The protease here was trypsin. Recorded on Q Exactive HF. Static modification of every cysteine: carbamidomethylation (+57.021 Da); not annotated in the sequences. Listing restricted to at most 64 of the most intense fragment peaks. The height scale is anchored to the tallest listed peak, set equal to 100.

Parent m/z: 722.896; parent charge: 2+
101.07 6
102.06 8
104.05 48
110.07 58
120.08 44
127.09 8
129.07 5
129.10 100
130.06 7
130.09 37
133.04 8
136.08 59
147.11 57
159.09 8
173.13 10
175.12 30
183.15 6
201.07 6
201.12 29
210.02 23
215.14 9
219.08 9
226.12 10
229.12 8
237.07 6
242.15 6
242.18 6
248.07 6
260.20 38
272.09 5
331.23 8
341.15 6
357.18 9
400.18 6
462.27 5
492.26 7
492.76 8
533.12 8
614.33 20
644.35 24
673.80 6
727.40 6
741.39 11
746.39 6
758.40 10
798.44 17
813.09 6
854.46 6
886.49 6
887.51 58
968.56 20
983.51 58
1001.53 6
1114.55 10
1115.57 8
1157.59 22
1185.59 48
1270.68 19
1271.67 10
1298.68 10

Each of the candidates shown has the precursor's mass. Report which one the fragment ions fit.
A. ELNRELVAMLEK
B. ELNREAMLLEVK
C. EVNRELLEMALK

EVNRELLEMALK, choice C. Number of matched b and y ions: 4 for A, 3 for B and 11 for C.

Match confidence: 99%
Fragment assignments: 147.11 [y1] | 260.20 [y2] | 331.23 [y3] | 462.27 [y4] | 229.12 [b2] | 741.39 [b6] | 983.51 [b8] | 492.26 [b8++] | 1114.55 [b9] | 1185.59 [b10] | 1298.68 [b11] | 129.10 [y1-H2O] | 130.09 [y1-NH3] | 242.18 [y2-H2O] | 102.06 [a1] | 201.12 [a2] | 1157.59 [a10] | 1270.68 [a11] | 104.05 [imm. M] | 492.76 [b8++ M+1]